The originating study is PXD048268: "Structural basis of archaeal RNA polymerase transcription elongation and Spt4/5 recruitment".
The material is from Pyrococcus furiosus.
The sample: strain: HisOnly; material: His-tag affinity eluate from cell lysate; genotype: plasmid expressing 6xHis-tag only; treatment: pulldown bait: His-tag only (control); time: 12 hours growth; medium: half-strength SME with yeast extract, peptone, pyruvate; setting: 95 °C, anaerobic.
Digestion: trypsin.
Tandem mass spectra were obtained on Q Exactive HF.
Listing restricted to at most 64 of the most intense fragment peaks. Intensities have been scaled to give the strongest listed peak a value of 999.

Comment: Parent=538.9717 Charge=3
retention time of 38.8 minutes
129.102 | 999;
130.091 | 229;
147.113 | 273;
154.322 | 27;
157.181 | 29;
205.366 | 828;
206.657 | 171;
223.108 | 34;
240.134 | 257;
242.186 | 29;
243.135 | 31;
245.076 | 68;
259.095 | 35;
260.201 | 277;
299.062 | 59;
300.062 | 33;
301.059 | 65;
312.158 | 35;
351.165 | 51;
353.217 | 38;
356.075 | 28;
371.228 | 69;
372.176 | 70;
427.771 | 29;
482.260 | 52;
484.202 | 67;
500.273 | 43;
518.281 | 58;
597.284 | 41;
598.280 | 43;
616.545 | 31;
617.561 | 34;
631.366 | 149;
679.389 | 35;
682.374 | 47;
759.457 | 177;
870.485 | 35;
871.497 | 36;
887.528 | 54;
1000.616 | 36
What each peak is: 129.102 = y1-18, 260.201 = y2, 147.113 = y1, 240.134 = b2-18, 759.457 = y6, 631.366 = y5, 372.176 = int IEE, 371.228 = y3-18, 484.202 = b4-18, 518.281 = y4, 887.528 = y7, 500.273 = y4-18, 598.280 = b5-17, 597.284 = b5-18, 1000.616 = y8, 679.389 = y11^2, 870.485 = y7-17, 242.186 = y2-18
Sequence: EKEDLLQKIEELK, 0.99
Error: +3.5 ppm
Bonds covered: 8 of 12
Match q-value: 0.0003
Protein match: Toprim domain-containing protein (PF1867, Q8TZW0)
Species: Pyrococcus furiosus